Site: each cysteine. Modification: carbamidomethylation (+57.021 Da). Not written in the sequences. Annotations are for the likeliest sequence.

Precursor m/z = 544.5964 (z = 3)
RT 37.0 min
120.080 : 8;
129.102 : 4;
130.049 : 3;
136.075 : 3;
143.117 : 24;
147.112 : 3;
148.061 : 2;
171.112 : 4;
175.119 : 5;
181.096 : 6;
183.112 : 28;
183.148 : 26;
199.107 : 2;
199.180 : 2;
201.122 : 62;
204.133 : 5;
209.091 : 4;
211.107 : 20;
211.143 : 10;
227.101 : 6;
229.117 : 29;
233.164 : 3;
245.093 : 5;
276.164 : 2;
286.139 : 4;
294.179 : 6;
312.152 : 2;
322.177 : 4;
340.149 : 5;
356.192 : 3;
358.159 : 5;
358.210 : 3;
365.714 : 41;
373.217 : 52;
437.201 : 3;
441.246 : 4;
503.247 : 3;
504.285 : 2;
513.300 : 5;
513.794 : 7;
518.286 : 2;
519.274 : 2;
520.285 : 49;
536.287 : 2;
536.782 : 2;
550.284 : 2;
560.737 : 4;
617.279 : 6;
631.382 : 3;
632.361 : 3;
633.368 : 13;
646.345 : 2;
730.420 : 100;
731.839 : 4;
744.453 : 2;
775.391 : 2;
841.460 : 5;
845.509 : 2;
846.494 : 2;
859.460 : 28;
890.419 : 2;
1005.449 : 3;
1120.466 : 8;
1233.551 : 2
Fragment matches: 147.11: y1, 646.35: y5, 775.39: y6, 890.42: y7, 1005.45: y8, 1120.47: y9, 560.74: y9(2+), 1233.55: y10, 617.28: y10(2+), 171.11: b2, 286.14: b3, 129.10: y1-H2O, 437.20: y7-NH3(2+), 143.12: a2
Potential peptides:
1. GIDLIDDDEDDRLK (0.90)
Mods: none | Bonds covered: 9 of 13 | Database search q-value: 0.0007 | Source protein: Bestrophin homolog 13 (best-13, O45435) | Protein positions: 45-58 | Order not fixed by the main ion series: G1-I2, D10-L13

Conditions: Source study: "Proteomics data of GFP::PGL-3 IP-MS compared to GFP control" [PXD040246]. The biological source of the sample is Caenorhabditis elegans. Sample conditions: material: embryos; treatment: heat stress (26 °C); extract: GFP-Trap immunoprecipitation. Digest: trypsin. Recorded with HCD fragmentation (instrument: Orbitrap Exploris 480).